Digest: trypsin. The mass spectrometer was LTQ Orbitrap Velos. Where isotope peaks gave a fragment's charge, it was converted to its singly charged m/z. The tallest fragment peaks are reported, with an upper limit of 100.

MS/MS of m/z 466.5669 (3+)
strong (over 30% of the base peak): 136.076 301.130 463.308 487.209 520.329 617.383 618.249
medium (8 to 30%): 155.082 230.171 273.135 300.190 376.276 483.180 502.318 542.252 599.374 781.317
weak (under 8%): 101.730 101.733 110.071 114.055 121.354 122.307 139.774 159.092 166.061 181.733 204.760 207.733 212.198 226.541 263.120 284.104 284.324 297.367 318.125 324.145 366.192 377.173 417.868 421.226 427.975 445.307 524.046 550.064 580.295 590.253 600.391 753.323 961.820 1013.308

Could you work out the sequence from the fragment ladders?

Precursor (3+) at m/z 466.5669: neutral mass 1396.679 Da.

The y-ion series, read from the C-terminus, with a start of 19.018 (water plus a proton):
y1 376.276: +357.258 = K(+229.16)
y2 463.308: +87.032 = S
y3 520.329: +57.021 = G
y4 617.383: +97.054 = P
Gap from the last y ion to MH+: 780.30 = a gap of unknown composition

b ladder (N-terminus first), start = proton (1.007):
b2 301.130: +300.123 = tentatively H + Y, or N + W, order unknown
b3 487.209: +186.079 = W
b4 618.249: +131.040 = M
b5 781.317: +163.068 = Y

So far the sequence reads [300.123 Da]WMYPGSK(+229.16), with masses in place of the unread parts.

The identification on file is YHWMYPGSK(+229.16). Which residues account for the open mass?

YH weighs 300.122, for the gap of 300.123.
Peptide mass: 1396.680 Da (calculated).

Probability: 0.99
Matched peaks:
m/z 110.07: immonium H
m/z 136.08: immonium Y
m/z 155.08: PG internal
m/z 159.09: immonium W
m/z 230.17: cleaved tag
m/z 273.14: a2
m/z 300.19: y4-H2O²⁺
m/z 301.13: b2
m/z 318.13: WM internal
m/z 324.15: HW internal
m/z 376.28: y1
m/z 463.31: y2
m/z 487.21: b3
m/z 502.32: y3-H2O
m/z 520.33: y3
m/z 590.25: a4
m/z 599.37: y4-H2O
m/z 617.38: y4
m/z 618.25: b4
m/z 753.32: a5
m/z 781.32: b5